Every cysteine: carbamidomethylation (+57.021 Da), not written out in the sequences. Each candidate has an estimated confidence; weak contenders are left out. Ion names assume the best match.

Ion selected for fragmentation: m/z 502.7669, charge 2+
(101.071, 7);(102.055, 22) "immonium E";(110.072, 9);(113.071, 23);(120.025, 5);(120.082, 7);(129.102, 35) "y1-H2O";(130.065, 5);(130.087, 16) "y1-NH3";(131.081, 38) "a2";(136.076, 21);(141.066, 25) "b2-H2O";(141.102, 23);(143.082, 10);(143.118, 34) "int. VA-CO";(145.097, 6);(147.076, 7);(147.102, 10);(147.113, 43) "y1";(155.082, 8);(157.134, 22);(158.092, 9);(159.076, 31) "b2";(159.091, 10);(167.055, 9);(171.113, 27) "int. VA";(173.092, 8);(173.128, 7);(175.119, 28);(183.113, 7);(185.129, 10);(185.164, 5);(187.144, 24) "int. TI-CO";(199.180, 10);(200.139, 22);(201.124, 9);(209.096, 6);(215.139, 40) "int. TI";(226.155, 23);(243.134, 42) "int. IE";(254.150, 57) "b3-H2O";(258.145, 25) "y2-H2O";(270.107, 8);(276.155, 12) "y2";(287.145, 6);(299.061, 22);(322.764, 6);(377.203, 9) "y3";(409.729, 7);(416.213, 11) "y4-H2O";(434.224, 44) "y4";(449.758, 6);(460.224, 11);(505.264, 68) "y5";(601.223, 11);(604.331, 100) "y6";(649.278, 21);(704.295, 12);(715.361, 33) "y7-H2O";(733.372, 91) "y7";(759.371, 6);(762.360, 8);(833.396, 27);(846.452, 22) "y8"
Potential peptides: {"GTIEVAGTEK": 0.99}
Modified residues: none; Matched intensity: 64%; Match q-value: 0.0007; From protein: Fructose-bisphosphate aldolase 1, cytoplasmic (FBA1, P17784); Precursor neutral mass: 1003.519 Da; Order not fixed by the main ion series: G1-T2

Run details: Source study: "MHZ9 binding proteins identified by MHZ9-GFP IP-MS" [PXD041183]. Sample from Oryza sativa. Experimental condition: material: etiolated seedlings; treatment: ethylene; dose: 10 μL/L; time: 8 h ethylene, 2-day-old seedlings; extract: GFP-Trap immunoprecipitation. Digestion: trypsin. The instrument in this experiment was Q Exactive.